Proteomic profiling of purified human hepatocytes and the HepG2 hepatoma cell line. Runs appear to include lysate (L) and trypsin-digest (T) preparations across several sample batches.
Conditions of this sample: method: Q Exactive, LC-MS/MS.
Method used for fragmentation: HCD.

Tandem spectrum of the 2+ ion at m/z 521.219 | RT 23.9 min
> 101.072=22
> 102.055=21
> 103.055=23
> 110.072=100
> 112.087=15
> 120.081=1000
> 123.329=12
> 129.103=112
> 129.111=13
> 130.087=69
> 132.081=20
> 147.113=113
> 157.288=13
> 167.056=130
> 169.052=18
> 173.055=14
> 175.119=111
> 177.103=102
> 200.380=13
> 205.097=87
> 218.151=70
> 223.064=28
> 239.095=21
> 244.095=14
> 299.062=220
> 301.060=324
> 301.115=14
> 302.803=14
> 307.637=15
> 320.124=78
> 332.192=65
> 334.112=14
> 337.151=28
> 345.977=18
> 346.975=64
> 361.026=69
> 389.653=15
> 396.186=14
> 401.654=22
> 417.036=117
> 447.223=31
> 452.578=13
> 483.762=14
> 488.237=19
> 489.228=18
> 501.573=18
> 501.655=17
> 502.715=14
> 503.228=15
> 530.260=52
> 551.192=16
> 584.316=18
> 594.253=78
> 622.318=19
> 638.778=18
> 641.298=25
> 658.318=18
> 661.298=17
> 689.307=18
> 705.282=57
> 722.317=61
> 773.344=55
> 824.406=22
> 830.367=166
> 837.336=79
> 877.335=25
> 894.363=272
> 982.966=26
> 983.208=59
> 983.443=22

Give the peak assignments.
147.113 y_1 +K
218.151 y_2 +A
332.192 y_3 +N
447.223 y_4 +D
594.253 y_5 +M[+15.9949]
722.317 y_6 +Q
837.336 y_7 +D
894.363 y_8 +G
205.097 b_2 +FG
320.124 b_3 +D
129.103 y_1-H2O
130.087 y_1-NH3
530.260 y_5-CH4SO
658.318 y_6-CH4SO
705.282 y_6-NH3
773.344 y_7-CH4SO
830.367 y_8-CH4SO
877.335 y_8-NH3
177.103 a_2
173.055 internal GD
301.115 internal GDQ
101.072 imm Q
120.081 imm F

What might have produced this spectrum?
* FGDQM[+15.9949]DNAK	secure, 99%